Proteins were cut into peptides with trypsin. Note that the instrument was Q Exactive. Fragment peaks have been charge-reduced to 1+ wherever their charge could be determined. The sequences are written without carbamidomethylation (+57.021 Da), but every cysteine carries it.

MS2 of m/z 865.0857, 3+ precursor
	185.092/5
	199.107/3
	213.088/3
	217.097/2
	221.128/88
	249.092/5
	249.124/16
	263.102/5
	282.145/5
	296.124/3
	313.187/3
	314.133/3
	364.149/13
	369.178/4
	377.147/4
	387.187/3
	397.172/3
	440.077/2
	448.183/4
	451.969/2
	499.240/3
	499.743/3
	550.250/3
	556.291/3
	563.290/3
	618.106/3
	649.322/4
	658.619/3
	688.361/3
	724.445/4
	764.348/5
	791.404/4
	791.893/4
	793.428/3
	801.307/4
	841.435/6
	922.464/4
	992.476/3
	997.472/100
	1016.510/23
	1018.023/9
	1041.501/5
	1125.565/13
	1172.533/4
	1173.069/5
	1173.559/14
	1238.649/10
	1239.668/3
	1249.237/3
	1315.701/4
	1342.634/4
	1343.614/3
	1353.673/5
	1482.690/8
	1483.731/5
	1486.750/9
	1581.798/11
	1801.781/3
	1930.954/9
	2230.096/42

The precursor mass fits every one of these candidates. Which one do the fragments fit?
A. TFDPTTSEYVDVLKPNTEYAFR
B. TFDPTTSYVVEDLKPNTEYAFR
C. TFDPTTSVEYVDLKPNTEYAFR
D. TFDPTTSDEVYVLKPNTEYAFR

Candidate B. Matched b and y ions by option: 13 for A, 16 for B, 14 for C and 13 for D.

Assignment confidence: 0.99
Assignments: 185.092 internal DP-CO | 199.107 internal PT | 213.088 internal DP | 221.128 a(2) | 249.124 b(2) | 263.102 internal FD | 296.124 internal DPT-H2O | 314.133 internal DPT | 364.149 b(3) | 387.187 internal PTTS | 499.240 y(8)²⁺ | 550.250 internal PTTSY | 556.291 y(4) | 563.290 y(9)²⁺ | 649.322 internal PTTSYV | 791.404 y(13)²⁺ | 922.464 y(15)²⁺ | 997.472 y(8) | 1016.510 y(17)²⁺ | 1125.565 y(9) | 1173.069 y(20)²⁺ | 1238.649 y(10) | 1353.673 y(11) | 1581.798 y(13) | 1930.954 y(16) | 2230.096 y(19)